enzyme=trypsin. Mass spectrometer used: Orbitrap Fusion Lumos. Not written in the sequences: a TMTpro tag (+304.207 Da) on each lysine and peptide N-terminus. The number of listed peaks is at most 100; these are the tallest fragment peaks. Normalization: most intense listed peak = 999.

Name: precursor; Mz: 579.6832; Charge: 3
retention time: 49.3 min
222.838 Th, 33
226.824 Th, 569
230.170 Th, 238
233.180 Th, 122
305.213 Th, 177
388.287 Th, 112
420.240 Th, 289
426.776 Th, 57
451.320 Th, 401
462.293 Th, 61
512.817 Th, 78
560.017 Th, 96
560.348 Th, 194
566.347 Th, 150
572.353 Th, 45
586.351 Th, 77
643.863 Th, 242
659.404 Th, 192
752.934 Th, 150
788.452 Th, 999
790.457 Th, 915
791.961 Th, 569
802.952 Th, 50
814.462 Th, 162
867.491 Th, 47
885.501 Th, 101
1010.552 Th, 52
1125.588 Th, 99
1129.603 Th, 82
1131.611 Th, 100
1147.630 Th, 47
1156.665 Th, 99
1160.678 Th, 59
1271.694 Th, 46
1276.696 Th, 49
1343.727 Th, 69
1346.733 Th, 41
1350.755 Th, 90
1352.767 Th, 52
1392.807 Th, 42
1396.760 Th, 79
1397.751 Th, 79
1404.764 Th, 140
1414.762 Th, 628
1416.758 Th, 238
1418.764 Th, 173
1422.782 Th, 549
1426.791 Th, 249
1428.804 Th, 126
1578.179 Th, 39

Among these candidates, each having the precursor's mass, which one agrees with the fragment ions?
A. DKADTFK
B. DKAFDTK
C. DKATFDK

Choose C, DKATFDK. Matched fragment ions of the b and y series: 8 for A, 8 for B and 11 for C.

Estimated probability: 0.99
Annotation: whole tag 305.213, b1 420.240, b2²⁺ 426.776, y1 451.320, b3²⁺ 462.293, b4²⁺ 512.817, y2 566.347, b5²⁺ 586.351, b6²⁺ 643.863, y6²⁺ 659.404, y4 814.462, y5-H2O 867.491, y5 885.501